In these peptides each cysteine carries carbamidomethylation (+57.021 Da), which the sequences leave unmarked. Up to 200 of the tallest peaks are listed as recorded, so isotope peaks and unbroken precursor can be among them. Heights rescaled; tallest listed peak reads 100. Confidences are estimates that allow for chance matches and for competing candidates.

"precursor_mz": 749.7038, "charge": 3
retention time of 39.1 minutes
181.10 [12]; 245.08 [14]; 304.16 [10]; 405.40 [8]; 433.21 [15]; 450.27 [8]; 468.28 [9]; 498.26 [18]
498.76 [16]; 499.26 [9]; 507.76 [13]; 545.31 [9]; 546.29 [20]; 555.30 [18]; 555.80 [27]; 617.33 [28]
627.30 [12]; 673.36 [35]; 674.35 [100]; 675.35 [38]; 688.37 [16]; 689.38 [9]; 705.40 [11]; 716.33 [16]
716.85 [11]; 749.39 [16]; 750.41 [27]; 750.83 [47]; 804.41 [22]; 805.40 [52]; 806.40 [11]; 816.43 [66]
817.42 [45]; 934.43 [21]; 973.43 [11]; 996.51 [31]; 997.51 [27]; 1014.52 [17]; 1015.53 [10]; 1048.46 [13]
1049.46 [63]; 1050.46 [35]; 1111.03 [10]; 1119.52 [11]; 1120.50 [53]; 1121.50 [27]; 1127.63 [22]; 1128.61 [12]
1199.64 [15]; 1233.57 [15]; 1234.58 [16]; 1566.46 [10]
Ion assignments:
304.16 y2
433.21 y3
546.29 y4
617.33 y5
674.35 y6
805.40 y7
934.43 y8
1049.46 y9
1120.50 y10
1233.57 y11
716.33 y13²⁺
468.28 b5
688.37 b7
816.43 b8
1014.52 b10
1127.63 b11
450.27 b5-H2O
996.51 b10-H2O
245.08 internal DE
498.26 internal PTLAD
627.30 internal PTLADE
499.26 internal PTLAD isotope
675.35 y6 isotope
806.40 y7 isotope
817.42 b8 isotope
997.51 b10-H2O isotope
1015.53 b10 isotope
1050.46 y9 isotope
1121.50 y10 isotope
1234.58 y11 isotope
Peptide call: LPSAVGYQPTLADEMGALQ[Deamidated]ER [confident]
Mods: deamidation on Q19; Chemical formula: C97H155N25O34S; Theoretical neutral mass: 2246.0889 Da; Precursor mass error: +0.3 ppm; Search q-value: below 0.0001; Protein: ATP synthase subunit beta (atpD1, A0A0D8FYN2); Location: 282-302; Taxon: Ferrimicrobium acidiphilum; Observed mass: 2246.090 Da; Order taken from the database: L1-V5, G6-Y7, P9-T10, E20-R21

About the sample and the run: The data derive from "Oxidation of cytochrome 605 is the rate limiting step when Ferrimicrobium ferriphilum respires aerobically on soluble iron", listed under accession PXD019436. Biological source: Ferrimicrobium acidiphilum DSM 19497. Recorded for this sample: strain: DSM 19497; material: cells. For digestion, trypsin was used. Acquisition: HCD on Orbitrap Fusion.